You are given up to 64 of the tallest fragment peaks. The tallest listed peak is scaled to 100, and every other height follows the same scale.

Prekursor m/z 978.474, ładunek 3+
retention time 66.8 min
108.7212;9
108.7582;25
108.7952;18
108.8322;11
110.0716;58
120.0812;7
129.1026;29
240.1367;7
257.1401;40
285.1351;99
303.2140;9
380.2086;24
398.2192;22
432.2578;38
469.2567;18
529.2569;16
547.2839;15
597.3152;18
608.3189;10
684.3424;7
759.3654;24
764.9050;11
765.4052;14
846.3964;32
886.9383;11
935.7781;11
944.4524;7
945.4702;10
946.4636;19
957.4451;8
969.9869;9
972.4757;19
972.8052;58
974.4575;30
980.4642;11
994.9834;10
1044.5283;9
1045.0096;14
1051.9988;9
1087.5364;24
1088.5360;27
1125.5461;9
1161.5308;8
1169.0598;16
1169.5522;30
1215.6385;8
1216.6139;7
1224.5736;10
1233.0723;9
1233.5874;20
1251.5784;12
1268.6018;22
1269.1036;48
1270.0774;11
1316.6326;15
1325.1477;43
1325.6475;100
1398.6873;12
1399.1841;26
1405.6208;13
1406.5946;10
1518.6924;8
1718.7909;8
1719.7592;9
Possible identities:
#1 HFLAQSFNTN[Deamidated]EDIAEKLQSPDDERK [99%]
Modified residues: deamidation on N10; Molecular formula: C126H193N35O46; Intensity explained: 84%; Bonds covered: 20 of 24; Measured neutral mass: 2932.400 Da
Identified fragments:
110.0716	imm H
120.0812	imm F
129.1026	y1-H2O
257.1401	a2
285.1351	b2
303.2140	y2
380.2086	b3-H2O
398.2192	b3
432.2578	y3
469.2567	b4
547.2839	y4
597.3152	b5
608.3189	y10++
684.3424	b6
759.3654	y6
764.9050	y13++
765.4052	y13++ isotope
846.3964	y7
886.9383	y15++
944.4524	y16++
945.4702	b8
972.4757	prec-H2O+++
972.8052	prec-NH3+++
974.4575	y8
980.4642	b17++
994.9834	y17++
1051.9988	y18++
1087.5364	y9
1088.5360	y9 isotope
1125.5461	y19++
1161.5308	b10
1169.0598	y20++
1169.5522	y20++ isotope
1215.6385	y10
1224.5736	y21-NH3++
1233.0723	y21++
1251.5784	b22++
1268.6018	y22++
1269.1036	y22++ isotope
1316.6326	y23-NH3++
1325.1477	y23++
1325.6475	y23++ isotope
1398.6873	y24++
1399.1841	y24++ isotope
1405.6208	b12
1518.6924	b13
1718.7909	b15

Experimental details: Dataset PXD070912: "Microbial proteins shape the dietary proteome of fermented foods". Sample details: material: tempeh; extract: SDS lysate, S-Trap tryptic peptides. Enzyme: trypsin. Fragment spectra were generated by HCD and measured on Orbitrap Exploris 480.